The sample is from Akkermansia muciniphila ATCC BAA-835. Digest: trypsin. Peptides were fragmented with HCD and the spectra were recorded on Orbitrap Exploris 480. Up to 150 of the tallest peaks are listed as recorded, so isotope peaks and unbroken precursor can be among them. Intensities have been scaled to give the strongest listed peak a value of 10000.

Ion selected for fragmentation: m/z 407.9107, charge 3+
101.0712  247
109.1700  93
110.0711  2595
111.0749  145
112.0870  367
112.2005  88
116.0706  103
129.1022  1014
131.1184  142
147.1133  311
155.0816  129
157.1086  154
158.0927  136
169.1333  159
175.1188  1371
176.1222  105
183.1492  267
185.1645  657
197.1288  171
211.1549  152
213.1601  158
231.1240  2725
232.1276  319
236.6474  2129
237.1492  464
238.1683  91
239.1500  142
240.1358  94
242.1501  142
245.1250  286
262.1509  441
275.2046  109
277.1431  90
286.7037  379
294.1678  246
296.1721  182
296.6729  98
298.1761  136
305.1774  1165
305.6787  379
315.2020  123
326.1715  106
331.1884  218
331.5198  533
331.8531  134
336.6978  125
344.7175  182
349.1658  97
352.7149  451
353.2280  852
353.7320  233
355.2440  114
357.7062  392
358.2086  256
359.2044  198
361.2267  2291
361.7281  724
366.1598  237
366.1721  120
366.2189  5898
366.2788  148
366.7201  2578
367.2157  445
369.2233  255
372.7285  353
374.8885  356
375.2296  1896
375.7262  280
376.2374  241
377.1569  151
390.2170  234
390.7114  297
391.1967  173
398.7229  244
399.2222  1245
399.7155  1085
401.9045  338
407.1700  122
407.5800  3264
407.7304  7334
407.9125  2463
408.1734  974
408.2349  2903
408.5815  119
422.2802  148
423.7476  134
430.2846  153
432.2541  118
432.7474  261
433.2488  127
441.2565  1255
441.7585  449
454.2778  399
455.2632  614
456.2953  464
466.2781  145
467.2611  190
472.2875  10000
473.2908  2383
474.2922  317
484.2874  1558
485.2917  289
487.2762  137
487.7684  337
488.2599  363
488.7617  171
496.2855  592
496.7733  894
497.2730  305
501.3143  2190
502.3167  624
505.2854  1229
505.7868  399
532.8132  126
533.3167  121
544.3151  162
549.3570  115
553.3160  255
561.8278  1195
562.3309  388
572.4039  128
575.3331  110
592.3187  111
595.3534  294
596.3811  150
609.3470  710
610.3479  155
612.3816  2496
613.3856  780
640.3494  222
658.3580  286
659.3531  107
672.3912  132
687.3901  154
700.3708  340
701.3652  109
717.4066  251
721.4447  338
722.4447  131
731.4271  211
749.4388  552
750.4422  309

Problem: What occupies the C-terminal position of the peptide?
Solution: The residue is arginine (R).

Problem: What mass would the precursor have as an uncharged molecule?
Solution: Result 1220.710 Da; calc: (m/z − 1.00728) × 3.

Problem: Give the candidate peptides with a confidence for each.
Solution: VLQHGDKIRR
Reliability: very likely

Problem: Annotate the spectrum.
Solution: 101.0712 = Imm-Q | 110.0711 = Imm-H | 111.0749 = Imm-H isotope | 112.0870 = Imm-R-NH3 | 157.1086 = y1-H2O | 158.0927 = y1-NH3 | 175.1188 = y1 | 176.1222 = y1 isotope | 185.1645 = a2 | 213.1601 = b2 | 286.7037 = y4++ | 372.7285 = y6++ | 374.8885 = y9+++ | 401.9045 = precursor-H2O+++ | 407.9125 = precursor+++ | 432.2541 = y7-H2O++ | 432.7474 = y7-NH3++ | 433.2488 = y7-NH3++ isotope | 441.2565 = y7++ | 441.7585 = y7++ isotope | 496.2855 = y8-H2O++ | 496.7733 = y8-NH3++ | 497.2730 = y8-NH3++ isotope | 505.2854 = y8++ | 505.7868 = y8++ isotope | 553.3160 = y9-NH3++ | 561.8278 = y9++ | 562.3309 = y9++ isotope | 572.4039 = y4
Likely co-fragmented peptide: RVVEKHPLSR (3+, m/z 407.58): 262.1509 = y2 | 355.2440 = b3 | 472.2875 = y4 | 484.2874 = b4 | 609.3470 = y5 | 612.3816 = b5 | 749.4388 = b6